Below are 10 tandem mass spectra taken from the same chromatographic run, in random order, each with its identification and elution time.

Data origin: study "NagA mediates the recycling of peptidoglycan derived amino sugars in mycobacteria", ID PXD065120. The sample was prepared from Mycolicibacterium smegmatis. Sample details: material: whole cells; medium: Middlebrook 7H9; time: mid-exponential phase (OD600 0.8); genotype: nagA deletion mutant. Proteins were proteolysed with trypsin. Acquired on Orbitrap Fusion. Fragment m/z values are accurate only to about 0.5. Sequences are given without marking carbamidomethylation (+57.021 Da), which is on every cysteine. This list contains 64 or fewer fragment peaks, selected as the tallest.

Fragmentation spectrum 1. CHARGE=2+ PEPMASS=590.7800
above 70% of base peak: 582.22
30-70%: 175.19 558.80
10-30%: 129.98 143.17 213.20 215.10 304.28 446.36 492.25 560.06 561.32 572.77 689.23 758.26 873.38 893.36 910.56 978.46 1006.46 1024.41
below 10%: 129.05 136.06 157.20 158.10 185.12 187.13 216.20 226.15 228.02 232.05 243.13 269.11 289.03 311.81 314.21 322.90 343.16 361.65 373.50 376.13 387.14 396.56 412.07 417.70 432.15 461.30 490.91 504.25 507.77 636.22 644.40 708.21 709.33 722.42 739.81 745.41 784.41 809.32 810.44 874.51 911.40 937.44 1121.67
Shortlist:
1. RNCEEFGIR	99%
What each peak is:
p-18^2+: 582.22
y_1: 175.19
b_7: 893.36
y_4: 492.25
b_5: 689.23
a_8: 978.46
b_8: 1006.46
y_8: 1024.41
b_4: 560.06
a_2: 243.13
a_1: 129.05
RT (min): 26.6

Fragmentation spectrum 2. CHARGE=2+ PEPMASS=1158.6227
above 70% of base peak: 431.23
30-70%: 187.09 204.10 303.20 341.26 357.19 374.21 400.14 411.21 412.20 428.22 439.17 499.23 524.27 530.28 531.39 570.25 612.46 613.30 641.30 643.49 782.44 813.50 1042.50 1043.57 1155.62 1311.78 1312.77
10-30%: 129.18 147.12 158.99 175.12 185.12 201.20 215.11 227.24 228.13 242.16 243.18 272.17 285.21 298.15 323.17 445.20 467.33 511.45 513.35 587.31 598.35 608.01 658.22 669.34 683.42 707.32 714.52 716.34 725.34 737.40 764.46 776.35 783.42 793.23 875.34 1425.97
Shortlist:
1. GGVAGNMAYAIGVLGGDVALVGAVGK	99%
What each peak is:
y_5: 431.23
b_6-17: 439.17
y_15: 1311.78
y_12: 1042.50
y_15 iso1: 1312.77
b_7-17: 570.25
b_8-17: 641.30
a_6: 428.22
y_3: 303.20
y_6: 530.28
y_13: 1155.62
y_4: 374.21
y_4-17: 357.19
y_7: 643.49
y_12 iso1: 1043.57
y_2: 204.10
y_2-17: 187.09
y_9: 813.50
b_7: 587.31
y_6-17: 513.35
b_10-17: 875.34
b_4 or y_3-18: 285.21
b_8: 658.22
y_1: 147.12
y_8: 714.52
RT (min): 107.0

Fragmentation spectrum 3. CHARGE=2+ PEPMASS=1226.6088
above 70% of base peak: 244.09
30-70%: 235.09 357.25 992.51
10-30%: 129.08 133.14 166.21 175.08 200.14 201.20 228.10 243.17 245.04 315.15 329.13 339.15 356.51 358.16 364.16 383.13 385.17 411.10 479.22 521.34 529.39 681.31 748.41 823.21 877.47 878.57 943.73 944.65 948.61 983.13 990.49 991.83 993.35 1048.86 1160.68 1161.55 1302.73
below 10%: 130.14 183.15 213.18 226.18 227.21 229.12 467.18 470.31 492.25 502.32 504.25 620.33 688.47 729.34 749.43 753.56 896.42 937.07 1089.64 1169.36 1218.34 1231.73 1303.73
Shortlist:
1. DQILPHEDSDAAAVLEQVFAQR	99%
What each peak is:
b_2: 244.09
b_3: 357.25
y_8: 990.49
y_1: 175.08
y_17^2+: 943.73
b_3 iso1: 358.16
y_10: 1160.68
y_7: 877.47
y_12: 1302.73
y_4: 521.34
y_10 iso1: 1161.55
b_3-18: 339.15
y_6: 748.41
a_3: 329.13
y_9: 1089.64
b_2-18: 226.18
b_4: 470.31
y_12 iso1: 1303.73
y_21^2+: 1169.36
y_11: 1231.73
y_4-17: 504.25
y_5: 620.33
RT (min): 104.2

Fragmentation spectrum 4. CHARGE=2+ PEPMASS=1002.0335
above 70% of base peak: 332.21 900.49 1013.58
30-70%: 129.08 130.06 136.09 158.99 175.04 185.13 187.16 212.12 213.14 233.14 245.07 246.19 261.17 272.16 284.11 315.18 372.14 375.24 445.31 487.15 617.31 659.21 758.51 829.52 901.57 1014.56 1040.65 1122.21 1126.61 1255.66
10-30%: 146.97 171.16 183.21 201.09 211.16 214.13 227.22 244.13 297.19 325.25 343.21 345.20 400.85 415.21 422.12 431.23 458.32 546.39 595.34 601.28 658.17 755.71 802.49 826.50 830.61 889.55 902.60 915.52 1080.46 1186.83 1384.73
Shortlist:
1. FLAATDEEILAAYHLVAR	99%
What each peak is:
y_9: 1013.58
y_8: 900.49
b_3: 332.21
a_2: 233.14
y_7: 829.52
b_2: 261.17
y_11: 1255.66
y_10: 1126.61
y_8 iso1: 901.57
y_1: 175.04
y_6: 758.51
y_9 iso1: 1014.56
immonium Y: 136.09
a_4: 375.24
y_2: 246.19
y_5: 595.34
y_4: 458.32
y_7 iso1: 830.61
b_2-17: 244.13
b_6-18: 601.28
y_3: 345.20
y_12: 1384.73
RT (min): 101.5

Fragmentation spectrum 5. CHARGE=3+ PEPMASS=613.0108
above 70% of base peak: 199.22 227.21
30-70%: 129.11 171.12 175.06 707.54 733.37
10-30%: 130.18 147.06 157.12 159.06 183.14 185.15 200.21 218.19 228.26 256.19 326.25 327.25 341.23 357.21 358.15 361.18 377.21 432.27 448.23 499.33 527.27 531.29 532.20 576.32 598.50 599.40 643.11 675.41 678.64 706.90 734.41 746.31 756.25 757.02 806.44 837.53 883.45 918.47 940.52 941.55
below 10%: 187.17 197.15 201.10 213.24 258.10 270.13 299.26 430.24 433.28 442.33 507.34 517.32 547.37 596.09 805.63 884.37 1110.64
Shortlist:
1. LLVVGASSGIGHAVAESAAK	99%
What each peak is:
a_2: 199.22
b_2: 227.21
y_1-18: 129.11
y_10: 940.52
b_3: 326.25
y_16^2+: 706.90
y_2: 218.19
y_8: 746.31
y_15^2+: 678.64
y_13^2+: 599.40
y_6: 576.32
y_1: 147.06
y_10 iso1: 941.55
y_9: 883.45
y_7: 675.41
y_14^2+: 643.11
y_11^2+: 527.27
y_9^2+: 442.33
y_12: 1110.64
y_9 iso1: 884.37
RT (min): 52.1

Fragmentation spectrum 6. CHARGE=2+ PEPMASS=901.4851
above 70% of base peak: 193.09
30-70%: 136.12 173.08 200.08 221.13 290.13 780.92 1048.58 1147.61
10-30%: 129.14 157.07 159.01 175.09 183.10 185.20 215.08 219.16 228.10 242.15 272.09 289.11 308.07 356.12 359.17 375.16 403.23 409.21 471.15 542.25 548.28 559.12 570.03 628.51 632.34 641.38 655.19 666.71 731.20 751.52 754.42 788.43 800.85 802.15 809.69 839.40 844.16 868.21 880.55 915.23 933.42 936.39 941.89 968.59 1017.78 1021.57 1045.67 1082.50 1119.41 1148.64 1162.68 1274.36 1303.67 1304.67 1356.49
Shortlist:
1. IAGPCGVVIFGVTGDLAR	99%
What each peak is:
y_11: 1147.61
y_15^2+: 780.92
y_10: 1048.58
y_1: 175.09
y_13: 1303.67
y_8: 788.43
y_11 iso1: 1148.64
b_7: 655.19
y_2-18: 228.10
a_2 or y_1-18: 157.07
b_2: 185.20
a_5: 471.15
y_16^2+: 809.69
y_13 iso1: 1304.67
b_8: 754.42
y_3: 359.17
b_3: 242.15
y_6: 632.34
RT (min): 97.6

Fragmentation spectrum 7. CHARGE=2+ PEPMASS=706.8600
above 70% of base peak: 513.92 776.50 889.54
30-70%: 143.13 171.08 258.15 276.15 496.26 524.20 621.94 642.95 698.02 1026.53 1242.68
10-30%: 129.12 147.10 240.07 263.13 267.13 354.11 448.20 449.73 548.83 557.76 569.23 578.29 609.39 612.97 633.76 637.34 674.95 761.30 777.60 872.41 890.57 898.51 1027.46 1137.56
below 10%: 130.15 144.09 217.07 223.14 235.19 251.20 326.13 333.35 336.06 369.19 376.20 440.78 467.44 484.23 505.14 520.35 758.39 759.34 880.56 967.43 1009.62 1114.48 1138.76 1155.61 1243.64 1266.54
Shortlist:
1. AVSEHLATRGDEK	99%
What each peak is:
y_7: 776.50
y_8: 889.54
y_9^2+: 513.92
y_11^2+: 621.94
a_2: 143.13
b_3: 258.15
y_11: 1242.68
p-18^2+: 698.02
b_5: 524.20
a_5: 496.26
y_9: 1026.53
b_2: 171.08
y_2: 276.15
b_11: 1137.56
y_7 iso1: 777.60
b_6: 637.34
b_12^2+: 633.76
y_9 iso1: 1027.46
y_8 iso1: 890.57
y_10^2+: 578.29
y_1-18: 129.12
y_11-18^2+: 612.97
b_3-18: 240.07
y_4: 448.20
y_1: 147.10
y_8-17: 872.41
y_7-17: 759.34
b_11 iso1: 1138.76
y_7-18: 758.39
y_11 iso1: 1243.64
b_4-18: 369.19
y_10: 1155.61
b_12: 1266.54
y_9-17: 1009.62
RT (min): 19.9

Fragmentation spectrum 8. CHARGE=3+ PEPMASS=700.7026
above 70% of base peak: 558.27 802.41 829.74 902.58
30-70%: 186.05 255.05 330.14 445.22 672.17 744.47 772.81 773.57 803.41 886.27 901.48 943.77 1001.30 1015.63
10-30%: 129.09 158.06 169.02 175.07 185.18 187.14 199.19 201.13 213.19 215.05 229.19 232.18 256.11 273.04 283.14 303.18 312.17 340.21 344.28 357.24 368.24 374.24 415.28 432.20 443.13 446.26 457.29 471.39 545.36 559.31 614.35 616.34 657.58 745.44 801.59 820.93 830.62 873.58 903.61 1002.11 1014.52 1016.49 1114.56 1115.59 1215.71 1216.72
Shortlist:
1. VDDLLSDRAELESVLAAGAR	99%
What each peak is:
y_16^2+: 829.74
y_6 or y_11^2+: 558.27
y_5: 445.22
y_18^2+: 943.77
y_19^2+: 1001.30
b_3: 330.14
y_13^2+: 672.17
y_17^2+: 886.27
y_8: 744.47
y_15^2+: 772.81
y_4: 374.24
y_1: 175.07
b_2: 215.05
y_9: 873.58
y_11: 1115.59
y_5 iso1: 446.26
y_8 iso1: 745.44
b_3-18: 312.17
b_10: 1114.56
b_4: 443.13
y_3: 303.18
y_1-17: 158.06
b_11^2+: 614.35
RT (min): 93.4

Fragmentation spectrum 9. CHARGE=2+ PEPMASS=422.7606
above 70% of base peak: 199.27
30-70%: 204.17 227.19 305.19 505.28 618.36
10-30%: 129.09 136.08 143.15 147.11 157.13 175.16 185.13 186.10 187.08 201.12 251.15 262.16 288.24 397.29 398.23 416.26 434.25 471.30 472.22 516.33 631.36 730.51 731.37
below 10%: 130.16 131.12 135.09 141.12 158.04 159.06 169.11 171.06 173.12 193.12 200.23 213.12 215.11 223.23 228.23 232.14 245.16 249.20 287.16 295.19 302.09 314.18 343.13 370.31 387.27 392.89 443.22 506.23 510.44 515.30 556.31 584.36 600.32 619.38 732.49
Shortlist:
1. LLIAETGK	99%
What each peak is:
a_2: 199.27
y_3: 305.19
y_6: 618.36
y_5: 505.28
y_2: 204.17
b_2: 227.19
y_1-18: 129.09
y_7: 731.37
y_4: 434.25
y_4-18: 416.26
y_1: 147.11
y_3-18: 287.16
y_6 iso1: 619.38
y_5 iso1: 506.23
y_7 iso1: 732.49
y_6-18: 600.32
RT (min): 33.4

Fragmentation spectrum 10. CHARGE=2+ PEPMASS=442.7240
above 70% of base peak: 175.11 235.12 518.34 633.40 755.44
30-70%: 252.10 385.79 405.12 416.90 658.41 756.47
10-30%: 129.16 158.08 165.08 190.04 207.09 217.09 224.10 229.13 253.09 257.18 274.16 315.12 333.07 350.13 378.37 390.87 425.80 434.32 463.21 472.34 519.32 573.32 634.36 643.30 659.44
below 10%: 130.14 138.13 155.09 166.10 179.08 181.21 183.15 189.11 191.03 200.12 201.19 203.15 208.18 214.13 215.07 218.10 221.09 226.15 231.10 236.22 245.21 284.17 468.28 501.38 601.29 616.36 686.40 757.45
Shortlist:
1. NHDLMVR	99%
What each peak is:
y_5: 633.40
y_4: 518.34
y_1: 175.11
b_2-17: 235.12
y_6^2+: 385.79
b_2: 252.10
y_3: 405.12
y_5 iso1: 634.36
y_2-17: 257.18
b_3-17: 350.13
y_1-17: 158.08
y_2: 274.16
y_4 iso1: 519.32
a_2: 224.10
b_4-17: 463.21
RT (min): 23.0